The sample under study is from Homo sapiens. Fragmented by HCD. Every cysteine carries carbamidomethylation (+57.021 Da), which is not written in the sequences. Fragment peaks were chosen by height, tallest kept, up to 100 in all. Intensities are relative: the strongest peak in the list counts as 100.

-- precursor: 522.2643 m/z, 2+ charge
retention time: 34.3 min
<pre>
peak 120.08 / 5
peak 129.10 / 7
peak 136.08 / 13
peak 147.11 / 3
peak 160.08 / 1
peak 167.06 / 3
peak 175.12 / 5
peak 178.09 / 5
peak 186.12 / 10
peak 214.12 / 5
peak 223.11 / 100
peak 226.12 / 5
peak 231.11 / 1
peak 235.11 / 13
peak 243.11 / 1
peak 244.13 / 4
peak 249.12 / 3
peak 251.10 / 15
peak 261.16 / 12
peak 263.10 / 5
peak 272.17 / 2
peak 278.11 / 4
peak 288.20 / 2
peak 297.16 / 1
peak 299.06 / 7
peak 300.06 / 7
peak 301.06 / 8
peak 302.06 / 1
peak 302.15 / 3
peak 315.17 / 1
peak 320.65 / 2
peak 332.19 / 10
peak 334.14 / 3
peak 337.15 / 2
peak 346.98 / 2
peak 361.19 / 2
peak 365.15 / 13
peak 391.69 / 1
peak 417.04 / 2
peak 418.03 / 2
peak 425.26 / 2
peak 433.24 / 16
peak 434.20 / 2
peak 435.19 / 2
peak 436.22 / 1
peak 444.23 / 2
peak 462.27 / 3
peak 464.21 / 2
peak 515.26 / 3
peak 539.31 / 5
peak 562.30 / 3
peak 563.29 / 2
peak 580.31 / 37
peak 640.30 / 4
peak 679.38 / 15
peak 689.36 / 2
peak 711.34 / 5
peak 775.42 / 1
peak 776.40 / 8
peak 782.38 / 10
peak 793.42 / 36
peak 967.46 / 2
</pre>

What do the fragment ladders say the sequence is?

At charge 2+, a precursor m/z of 522.2643 gives a neutral mass of 1042.514 Da.

y ladder, starting at 19.018 for water plus a proton, read from the C-terminus:
y1 147.11: +128.09 = K
y2 261.16: +114.05 = N
y3 332.19: +71.03 = A
y4 433.24: +101.05 = T
y5 580.31: +147.07 = F
y6 679.38: +99.07 = V
y7 793.42: +114.04 = N
Taking the last y ion from MH+ leaves 250.10 = a gap that may be S + Y (this step gives no order)

b series, read from the N-terminus, starting from a proton (1.007):
b2 251.10: +250.09 = a gap that may be S + Y (this step gives no order)
b3 365.15: +114.05 = N
b4 464.21: +99.06 = V

These singly charged ions give only part of the sequence: <gap 250.09>NVFTANK.

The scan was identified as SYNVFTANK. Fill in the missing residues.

Gap 250.09 -> SY (250.095)
Its calculated mass is 1042.508 Da, and the precursor gives 1042.514.

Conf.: confident, 99%
Ion assignments:
imm F 120.08
y1-H2O 129.10
imm Y 136.08
y1 147.11
internal NV-CO 186.12
internal NV 214.12
a2 223.11
internal FT-H2O 231.11
y2-NH3 244.13
internal FT 249.12
b2 251.10
y2 261.16
internal YN 278.11
y3-NH3 315.17
y3 332.19
a3 337.15
internal NVF 361.19
b3 365.15
y4 433.24
internal FTAN 434.20
a4 436.22
b4 464.21
y5-H2O 562.30
y5 580.31
y6 679.38
y7-H2O 775.42
y7-NH3 776.40
y7 793.42